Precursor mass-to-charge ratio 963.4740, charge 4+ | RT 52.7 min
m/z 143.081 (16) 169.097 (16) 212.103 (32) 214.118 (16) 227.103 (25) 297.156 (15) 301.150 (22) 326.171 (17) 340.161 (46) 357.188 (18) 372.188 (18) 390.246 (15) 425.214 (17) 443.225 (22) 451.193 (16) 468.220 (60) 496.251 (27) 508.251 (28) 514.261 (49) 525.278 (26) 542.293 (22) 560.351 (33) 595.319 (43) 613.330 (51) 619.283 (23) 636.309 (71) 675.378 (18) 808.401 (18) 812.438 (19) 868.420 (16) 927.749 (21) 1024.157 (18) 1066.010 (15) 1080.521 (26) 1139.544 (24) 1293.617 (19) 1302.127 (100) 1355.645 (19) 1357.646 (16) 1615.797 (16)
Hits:
  AAATQAVPAPNQQPEVFC(+57.02)NQIFINNEWHDAVSRK, probability 0.90
PTMs: carbamidomethylation on C18
Elemental formula: C169H256N50O52S
Share of listed intensity explained: 86%
Bond coverage: 15 of 33
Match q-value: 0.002
Source protein: Aldehyde dehydrogenase, mitochondrial (ALDH2, P05091)
Species: Homo sapiens
Observed mass: 3849.867 Da
Termini: one end was not made by the enzyme
Labelled peaks: 143.08 [b2], 169.10 [internal PA], 212.10 [internal PN], 214.12 [b3], 227.10 [internal PE], 297.16 [b4-18], 301.15 [internal ATQ], 326.17 [internal PEV], 340.16 [internal PNQ], 372.19 [internal AATQ], 390.25 [y3], 425.21 [b5-18], 443.23 [b5], 468.22 [internal PNQQ], 496.25 [b6-18], 508.25 [internal PAPNQ], 514.26 [b6], 560.35 [y5], 595.32 [b7-18], 613.33 [b7], 636.31 [internal PAPNQQ], 675.38 [y6], 808.40 [y13(2+)], 812.44 [y7], 868.42 [y21(3+)], 1024.16 [y25(3+)], 1066.01 [y17(2+)], 1139.54 [y18(2+)], 1293.62 [y21-17(2+)], 1302.13 [y21(2+)], 1355.65 [y11], 1357.65 [y22-17(2+)], 1615.80 [y13]

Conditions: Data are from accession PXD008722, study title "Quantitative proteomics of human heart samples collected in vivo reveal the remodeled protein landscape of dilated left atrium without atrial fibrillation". Origin (species): Homo sapiens. The sample: material: right atrium biopsy; clinical group: mitral valve regurgitation; fraction: 3. Digestion protease: trypsin. Instrument: Q Exactive (fragmentation by HCD).